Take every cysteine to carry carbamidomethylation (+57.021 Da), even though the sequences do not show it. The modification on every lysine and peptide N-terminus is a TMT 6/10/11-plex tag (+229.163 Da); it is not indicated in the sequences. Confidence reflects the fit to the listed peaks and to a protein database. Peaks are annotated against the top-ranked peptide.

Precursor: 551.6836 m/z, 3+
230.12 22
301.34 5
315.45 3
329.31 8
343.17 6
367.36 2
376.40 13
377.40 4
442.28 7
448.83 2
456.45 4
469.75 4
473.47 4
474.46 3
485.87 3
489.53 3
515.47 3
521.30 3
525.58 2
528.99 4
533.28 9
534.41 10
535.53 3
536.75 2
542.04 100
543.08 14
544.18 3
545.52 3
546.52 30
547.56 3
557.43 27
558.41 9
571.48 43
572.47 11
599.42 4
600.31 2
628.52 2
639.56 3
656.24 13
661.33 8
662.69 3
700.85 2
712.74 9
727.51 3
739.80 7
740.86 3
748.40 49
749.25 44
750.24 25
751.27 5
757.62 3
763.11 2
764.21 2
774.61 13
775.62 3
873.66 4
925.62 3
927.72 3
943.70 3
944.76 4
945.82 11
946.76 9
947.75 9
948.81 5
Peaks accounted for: 376.40 [y1], 542.04 [y4^2], 599.42 [y5^2], 656.24 [y6^2], 456.45 [b2], 571.48 [b3], 757.62 [b4], 639.56 [b6^2], 377.40 [y1 13C], 572.47 [b3 13C]
Peptide: ILDWYKK - 0.99
Molecular formula: C72[13C]12H132N13[15N]3O17; Precursor mass error: +1.2 ppm; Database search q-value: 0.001; Precursor neutral mass: 1652.029 Da; Order taken from the database: Y5-K6

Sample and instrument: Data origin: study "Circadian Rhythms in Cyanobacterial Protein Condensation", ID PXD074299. The sample material stems from Synechococcus elongatus PCC 7942 = FACHB-805. Conditions of this sample: strain: PCC 7942; time: dusk; extract: soluble supernatant fraction. The peptides result from digestion with trypsin. MS/MS on Orbitrap Fusion Lumos, fragmentation by CID. Fragments were measured at unit resolution, so match them within 0.5 m/z.